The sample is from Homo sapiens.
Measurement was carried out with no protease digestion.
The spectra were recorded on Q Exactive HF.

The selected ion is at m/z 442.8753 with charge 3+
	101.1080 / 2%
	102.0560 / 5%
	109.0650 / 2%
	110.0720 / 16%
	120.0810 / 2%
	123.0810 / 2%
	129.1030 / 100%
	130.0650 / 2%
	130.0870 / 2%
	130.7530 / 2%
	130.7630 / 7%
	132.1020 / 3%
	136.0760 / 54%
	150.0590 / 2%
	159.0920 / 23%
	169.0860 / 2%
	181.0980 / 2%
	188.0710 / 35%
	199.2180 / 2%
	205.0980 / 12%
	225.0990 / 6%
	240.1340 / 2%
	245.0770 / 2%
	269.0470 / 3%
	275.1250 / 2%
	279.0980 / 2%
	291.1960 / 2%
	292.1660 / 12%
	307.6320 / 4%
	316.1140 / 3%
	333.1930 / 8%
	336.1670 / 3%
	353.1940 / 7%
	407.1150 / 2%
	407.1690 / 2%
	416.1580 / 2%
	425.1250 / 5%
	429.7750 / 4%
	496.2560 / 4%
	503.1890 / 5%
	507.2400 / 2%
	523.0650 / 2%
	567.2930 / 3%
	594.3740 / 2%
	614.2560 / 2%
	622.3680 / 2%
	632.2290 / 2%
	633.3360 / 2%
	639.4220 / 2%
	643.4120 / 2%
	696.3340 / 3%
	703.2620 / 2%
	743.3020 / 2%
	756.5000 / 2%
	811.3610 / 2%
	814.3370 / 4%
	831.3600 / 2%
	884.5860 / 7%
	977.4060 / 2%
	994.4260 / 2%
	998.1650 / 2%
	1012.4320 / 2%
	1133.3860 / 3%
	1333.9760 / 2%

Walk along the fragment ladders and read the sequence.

For precursor m/z 442.8753 and charge 3+: neutral mass 1325.604 Da.

y series (read from the C-terminus; start 19.018, water plus a proton):
y1 205.0980: +186.0802 = W
y2 333.1930: +128.0950 = K
y3 496.2560: +163.0630 = Y
y4 567.2930: +71.0370 = A
y5 696.3340: +129.0410 = E
y6 811.3610: +115.0270 = D
Taking the last y ion from MH+ leaves 515.25 = unidentified residues

Take a proton (1.007) as the start and read the b series from the N-terminus:
b 353.1940: +352.1867 = unidentified residues
b 831.3600: +478.1660 = unidentified residues
b 994.4260: +163.0660 = Y
Whole peptide (MH+, less water) minus the last b ion: 314.17 = a gap that fits K + W (order open)

Across the two ladders, b 353.1940 to the complement of y 811.3610: 163.06 = Y

Together the steps give <gap 352.1867>YDEAYKW, with each open stretch written as its mass.

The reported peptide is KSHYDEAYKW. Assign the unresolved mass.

- KSH: calculated 352.186, observed 352.1867
The whole peptide comes to 1325.604 Da, against 1325.604 measured.

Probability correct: 0.99
Fragment annotation: y1 = 205.0980; y2 = 333.1930; y3 = 496.2560; y4 = 567.2930; y5 = 696.3340; y6 = 811.3610; b3 = 353.1940; b7 = 831.3600; b8 = 994.4260; b3-NH3 = 336.1670; b5-NH3 = 614.2560; b5-NH3++ = 307.6320; b6-NH3 = 743.3020; b7-NH3 = 814.3370; b8-NH3 = 977.4060; a1 = 101.1080; internal DEA = 316.1140; internal HYD = 416.1580; internal SHYD = 503.1890; imm. E = 102.0560; imm. H = 110.0720; imm. Y = 136.0760; imm. W = 159.0920